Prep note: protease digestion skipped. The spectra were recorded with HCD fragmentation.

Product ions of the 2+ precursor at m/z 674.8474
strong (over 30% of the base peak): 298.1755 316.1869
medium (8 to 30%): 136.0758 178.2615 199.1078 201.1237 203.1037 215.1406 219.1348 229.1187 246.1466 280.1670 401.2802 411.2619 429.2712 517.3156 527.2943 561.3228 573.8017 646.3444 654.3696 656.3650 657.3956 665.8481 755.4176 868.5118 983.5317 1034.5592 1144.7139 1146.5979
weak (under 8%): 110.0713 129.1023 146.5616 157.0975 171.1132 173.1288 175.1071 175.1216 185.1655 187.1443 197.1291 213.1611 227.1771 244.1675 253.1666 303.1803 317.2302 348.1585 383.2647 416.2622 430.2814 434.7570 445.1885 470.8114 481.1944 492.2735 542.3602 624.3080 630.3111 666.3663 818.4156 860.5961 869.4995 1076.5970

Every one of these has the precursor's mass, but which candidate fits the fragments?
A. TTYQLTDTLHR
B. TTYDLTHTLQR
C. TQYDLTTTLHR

B fits best.

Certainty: very strong, 99%
Peak labels:
m/z 755.4176: y6
m/z 1146.5979: y9
m/z 654.3696: y5
m/z 983.5317: y8
m/z 136.0758: Y immonium
m/z 868.5118: y7
m/z 203.1037: b2
m/z 517.3156: y4
m/z 665.8481: p-H2O²⁺
m/z 573.8017: y9²⁺
m/z 348.1585: b3-H2O
m/z 481.1944: b4
m/z 492.2735: y8²⁺
m/z 175.1071: a2
m/z 303.1803: y2
m/z 434.7570: y7²⁺
m/z 416.2622: y3
m/z 175.1216: y1
m/z 110.0713: H immonium